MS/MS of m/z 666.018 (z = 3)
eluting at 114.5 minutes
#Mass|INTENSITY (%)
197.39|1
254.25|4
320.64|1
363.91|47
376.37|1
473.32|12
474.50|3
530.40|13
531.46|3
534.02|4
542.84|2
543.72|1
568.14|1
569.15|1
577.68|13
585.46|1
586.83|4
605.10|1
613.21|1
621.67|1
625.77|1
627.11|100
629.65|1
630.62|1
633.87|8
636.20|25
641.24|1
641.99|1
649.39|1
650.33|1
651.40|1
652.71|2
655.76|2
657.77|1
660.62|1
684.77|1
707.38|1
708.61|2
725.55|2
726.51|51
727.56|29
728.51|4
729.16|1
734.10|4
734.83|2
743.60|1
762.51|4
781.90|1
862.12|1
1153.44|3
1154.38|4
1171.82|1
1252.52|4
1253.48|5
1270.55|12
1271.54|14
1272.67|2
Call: [TMT6plex]-SAAESIS[Phospho]ESVPVGPK[TMT6plex], about even; or [TMT6plex]-SAAES[Phospho]ISESVPVGPK[TMT6plex], about even
The doubt is over which residue is modified.
From protein: Ubiquitin carboxyl-terminal hydrolase 5 (Usp5, P56399)
Protein positions: 779-793
Species: Mus musculus
Marked peaks under the best match:
627.11 → b10-H2O(2+)
726.51 → y5
363.91 → y5(2+)
727.56 → y5 13C
636.20 → b10(2+)
577.68 → b9-H2O(2+) or b9-NH3(2+)
530.40 → y3
1270.55 → b10
473.32 → y2
1252.52 → b10-H2O
734.10 → b12(2+)
534.02 → b8-H2O(2+)
531.46 → y3 13C
1153.44 → b9-H2O
474.50 → y2 13C
655.76 → y11-H3PO4(2+)

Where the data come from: Species sampled: Mus musculus. Experimental condition: material: striatum; treatment: L-DOPA; extract: phosphopeptide enrichment (Fe-NTA). Peptides were produced with trypsin as the protease. Spectra from Orbitrap Fusion, fragmentation method CID. Fragments were measured at unit resolution, so match them within 0.5 m/z.